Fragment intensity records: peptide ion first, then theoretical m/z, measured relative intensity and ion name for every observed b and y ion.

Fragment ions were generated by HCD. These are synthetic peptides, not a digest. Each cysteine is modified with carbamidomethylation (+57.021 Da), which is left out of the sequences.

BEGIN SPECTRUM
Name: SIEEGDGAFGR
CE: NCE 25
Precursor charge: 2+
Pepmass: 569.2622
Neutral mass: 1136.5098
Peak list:
1) 175.119, 2.75 [y1]
2) 201.123, 100.00 [b2]
3) 232.140, 22.77 [y2]
4) 254.137, 0.15 [y5^2+]
5) 311.651, 0.44 [y6^2+]
6) 330.166, 32.25 [b3]
7) 340.162, 2.19 [y7^2+]
8) 379.209, 32.06 [y3]
9) 404.683, 0.88 [y8^2+]
10) 450.246, 7.97 [y4]
11) 459.209, 11.19 [b4]
12) 469.204, 24.34 [y9^2+]
13) 507.267, 36.35 [y5]
14) 516.230, 2.05 [b5]
15) 525.746, 4.69 [y10^2+]
16) 622.294, 14.66 [y6]
17) 631.257, 2.50 [b6]
18) 679.316, 64.79 [y7]
19) 759.316, 1.42 [b8]
20) 808.358, 54.59 [y8]
21) 906.384, 0.69 [b9]
22) 937.401, 99.66 [y9]
23) 963.405, 0.14 [b10]
24) 1050.485, 0.14 [y10]
END SPECTRUM

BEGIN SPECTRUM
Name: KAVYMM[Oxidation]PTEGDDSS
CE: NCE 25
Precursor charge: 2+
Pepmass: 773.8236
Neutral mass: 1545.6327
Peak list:
1) 106.050, 3.58 [y1]
2) 193.082, 29.27 [y2]
3) 200.139, 5.52 [b2]
4) 299.208, 37.01 [b3]
5) 308.109, 9.94 [y3]
6) 462.271, 17.46 [b4]
7) 480.157, 9.79 [y5]
8) 593.312, 38.84 [b5]
9) 609.200, 9.47 [y6]
10) 677.786, 17.82 [b12^2+]
11) 710.247, 3.11 [y7]
12) 721.302, 37.79 [b13^2+]
13) 740.347, 100.00 [b6]
14) 807.300, 88.72 [y8]
15) 938.447, 22.24 [b8]
16) 954.336, 14.42 [y9]
17) 1067.490, 33.86 [b9]
18) 1085.376, 5.73 [y10]
19) 1124.511, 6.37 [b10]
20) 1239.538, 12.46 [b11]
21) 1248.439, 5.87 [y11]
22) 1354.565, 14.14 [b12]
END SPECTRUM

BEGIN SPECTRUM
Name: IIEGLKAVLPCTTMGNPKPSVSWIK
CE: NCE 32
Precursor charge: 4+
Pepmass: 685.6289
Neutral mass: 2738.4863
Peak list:
1) 147.113, 26.64 [y1]
2) 227.175, 46.78 [b2]
3) 260.197, 22.03 [y2]
4) 356.218, 5.74 [b3]
5) 413.239, 12.65 [b4]
6) 446.276, 7.97 [y3]
7) 521.308, 9.56 [y9^2+]
8) 526.324, 9.99 [b5]
9) 533.308, 7.77 [y4]
10) 601.636, 41.85 [y16^3+]
11) 606.840, 9.64 [y11^2+]
12) 639.330, 5.67 [y17^3+]
13) 672.353, 12.11 [y18^3+]
14) 672.361, 12.11 [y12^2+]
15) 722.884, 17.16 [y13^2+]
16) 725.456, 25.27 [b7]
17) 764.417, 10.28 [b14^2+]
18) 773.408, 44.80 [y14^2+]
19) 816.461, 62.84 [y7]
20) 824.524, 56.30 [b8]
21) 838.447, 9.30 [y23^3+]
22) 853.424, 30.20 [y15^2+]
23) 876.141, 10.36 [y24^3+]
24) 901.950, 100.00 [y16^2+]
25) 937.608, 28.20 [b9]
26) 958.492, 17.16 [y17^2+]
27) 1041.609, 23.05 [y9]
28) 1043.545, 15.19 [y19^2+]
END SPECTRUM

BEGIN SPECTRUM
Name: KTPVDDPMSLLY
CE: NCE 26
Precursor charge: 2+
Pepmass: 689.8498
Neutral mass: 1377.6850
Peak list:
1) 182.081, 19.78 [y1]
2) 230.150, 4.21 [b2]
3) 295.165, 32.96 [y2]
4) 377.193, 1.25 [b7^2+]
5) 408.249, 1.60 [y3]
6) 426.271, 1.90 [b4]
7) 442.713, 1.04 [b8^2+]
8) 486.229, 11.67 [b9^2+]
9) 495.281, 1.24 [y4]
10) 541.298, 3.46 [b5]
11) 542.771, 17.68 [b10^2+]
12) 599.313, 23.93 [b11^2+]
13) 656.325, 7.07 [b6]
14) 723.375, 4.08 [y6]
15) 753.378, 1.13 [b7]
16) 838.401, 1.18 [y7]
17) 884.418, 8.20 [b8]
18) 953.428, 24.56 [y8]
19) 971.450, 30.15 [b9]
20) 1084.534, 100.00 [b10]
21) 1149.550, 4.55 [y10]
22) 1197.618, 20.25 [b11]
END SPECTRUM

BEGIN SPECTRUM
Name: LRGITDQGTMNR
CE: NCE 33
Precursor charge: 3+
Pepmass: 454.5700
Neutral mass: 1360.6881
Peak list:
1) 175.119, 27.59 [y1]
2) 210.605, 1.73 [y3^2+]
3) 261.129, 2.83 [y4^2+]
4) 270.192, 9.47 [b2]
5) 271.176, 9.41 [b5^2+]
6) 289.162, 32.06 [y2]
7) 327.214, 10.81 [b3]
8) 328.690, 12.60 [b6^2+]
9) 392.719, 1.22 [b7^2+]
10) 420.202, 61.47 [y3]
11) 440.298, 44.70 [b4]
12) 521.250, 36.06 [y4]
13) 541.346, 32.13 [b5]
14) 578.271, 100.00 [y5]
15) 624.809, 76.42 [y11^2+]
16) 656.373, 83.79 [b6]
17) 706.330, 10.77 [y6]
18) 784.431, 7.53 [b7]
19) 821.357, 2.68 [y7]
END SPECTRUM

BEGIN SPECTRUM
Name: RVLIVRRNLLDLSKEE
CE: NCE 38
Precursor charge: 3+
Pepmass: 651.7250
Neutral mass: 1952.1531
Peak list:
1) 148.060, 58.50 [y1]
2) 203.103, 9.82 [y3^2+]
3) 256.177, 3.38 [b2]
4) 277.103, 11.52 [y2]
5) 369.261, 11.57 [b3]
6) 405.198, 25.32 [y3]
7) 447.311, 11.09 [b7^2+]
8) 482.345, 4.76 [b4]
9) 492.230, 11.82 [y4]
10) 504.333, 6.29 [b8^2+]
11) 560.875, 6.88 [b9^2+]
12) 581.413, 6.18 [b5]
13) 605.314, 21.56 [y5]
14) 617.417, 25.22 [b10^2+]
15) 674.930, 100.00 [b11^2+]
16) 731.472, 16.15 [b12^2+]
17) 774.988, 34.03 [b13^2+]
18) 839.036, 26.51 [b14^2+]
19) 899.033, 8.48 [y15^2+]
END SPECTRUM

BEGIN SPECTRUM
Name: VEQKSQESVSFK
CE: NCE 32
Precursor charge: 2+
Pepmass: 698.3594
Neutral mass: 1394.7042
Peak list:
1) 147.113, 25.71 [y1]
2) 229.118, 28.05 [b2]
3) 294.181, 23.36 [y2]
4) 357.177, 18.33 [b3]
5) 381.213, 43.77 [y3]
6) 480.282, 9.25 [y4]
7) 485.272, 5.16 [b4]
8) 520.275, 16.35 [y9^2+]
9) 567.314, 19.75 [y5]
10) 572.304, 5.63 [b5]
11) 584.304, 35.30 [y10^2+]
12) 648.825, 25.02 [y11^2+]
13) 696.356, 15.56 [y6]
14) 700.362, 4.82 [b6]
15) 824.415, 16.27 [y7]
16) 829.405, 5.81 [b7]
17) 911.447, 100.00 [y8]
18) 916.437, 4.97 [b8]
19) 1015.505, 4.75 [b9]
20) 1039.542, 49.46 [y9]
21) 1102.537, 4.23 [b10]
22) 1167.600, 21.48 [y10]
23) 1296.643, 1.75 [y11]
END SPECTRUM

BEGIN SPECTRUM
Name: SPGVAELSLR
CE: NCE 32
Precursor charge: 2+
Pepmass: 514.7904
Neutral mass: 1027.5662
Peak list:
1) 175.119, 6.44 [y1]
2) 185.092, 19.82 [b2]
3) 242.114, 42.70 [b3]
4) 288.203, 1.96 [y2]
5) 341.182, 11.98 [b4]
6) 344.703, 0.43 [y6^2+]
7) 375.235, 8.67 [y3]
8) 412.219, 2.83 [b5]
9) 471.274, 47.00 [y9^2+]
10) 488.319, 19.49 [y4]
11) 541.262, 1.21 [b6]
12) 617.362, 25.56 [y5]
13) 654.346, 0.73 [b7]
14) 688.399, 100.00 [y6]
15) 741.378, 0.14 [b8]
16) 787.467, 16.66 [y7]
17) 844.489, 57.18 [y8]
18) 854.462, 0.73 [b9]
19) 941.541, 2.07 [y9]
END SPECTRUM

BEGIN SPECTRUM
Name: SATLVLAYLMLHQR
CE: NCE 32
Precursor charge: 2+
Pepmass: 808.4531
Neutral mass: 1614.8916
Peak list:
1) 159.076, 8.25 [b2]
2) 175.119, 18.82 [y1]
3) 260.124, 39.50 [b3]
4) 303.178, 12.95 [y2]
5) 373.208, 33.54 [b4]
6) 440.236, 19.54 [y3]
7) 472.277, 18.68 [b5]
8) 553.320, 18.07 [y4]
9) 572.818, 6.07 [y9^2+]
10) 585.361, 4.51 [b6]
11) 622.353, 3.84 [y10^2+]
12) 656.398, 5.50 [b7]
13) 684.361, 29.30 [y5]
14) 797.445, 29.83 [y6]
15) 819.461, 2.77 [b8]
16) 960.508, 55.52 [y7]
17) 1031.546, 87.74 [y8]
18) 1063.586, 2.46 [b10]
19) 1144.630, 100.00 [y9]
20) 1243.698, 37.70 [y10]
21) 1356.782, 5.73 [y11]
END SPECTRUM